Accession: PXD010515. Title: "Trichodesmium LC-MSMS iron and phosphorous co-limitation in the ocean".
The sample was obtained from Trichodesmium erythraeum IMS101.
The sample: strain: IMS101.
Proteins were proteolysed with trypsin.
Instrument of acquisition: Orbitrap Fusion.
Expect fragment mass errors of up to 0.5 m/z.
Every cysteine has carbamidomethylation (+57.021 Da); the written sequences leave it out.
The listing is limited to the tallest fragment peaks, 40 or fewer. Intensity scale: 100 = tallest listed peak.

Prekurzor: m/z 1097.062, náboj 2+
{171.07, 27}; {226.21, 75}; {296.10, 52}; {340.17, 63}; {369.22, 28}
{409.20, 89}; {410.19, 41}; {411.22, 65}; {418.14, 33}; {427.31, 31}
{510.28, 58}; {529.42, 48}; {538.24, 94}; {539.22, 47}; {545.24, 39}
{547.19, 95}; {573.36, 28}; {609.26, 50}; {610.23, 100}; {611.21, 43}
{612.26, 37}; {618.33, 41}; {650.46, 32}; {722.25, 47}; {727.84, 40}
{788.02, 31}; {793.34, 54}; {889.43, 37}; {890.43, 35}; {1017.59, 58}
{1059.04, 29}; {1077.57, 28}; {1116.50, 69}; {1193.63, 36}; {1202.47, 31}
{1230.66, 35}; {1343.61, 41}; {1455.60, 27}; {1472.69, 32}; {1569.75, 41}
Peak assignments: 171.07 a2 | 296.10 b3 | 409.20 b4 | 418.14 y3 | 538.24 b5 | 547.19 y4 | 609.26 b6 | 722.25 b7 | 889.43 y7 | 1017.59 y8 | 1077.57 b10 | 1116.50 y9 | 1343.61 y11
Candidate: [-17.0265]-QSPLEALQNLVQNLDEKDR, firm, 99%
Chemical formula: C93H153N27O34 | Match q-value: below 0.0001 | Source protein: FIST C-domain domain-containing protein (Tery_3390, Q10Z33) | Residues: 244-262 | Protein's organism: Trichodesmium erythraeum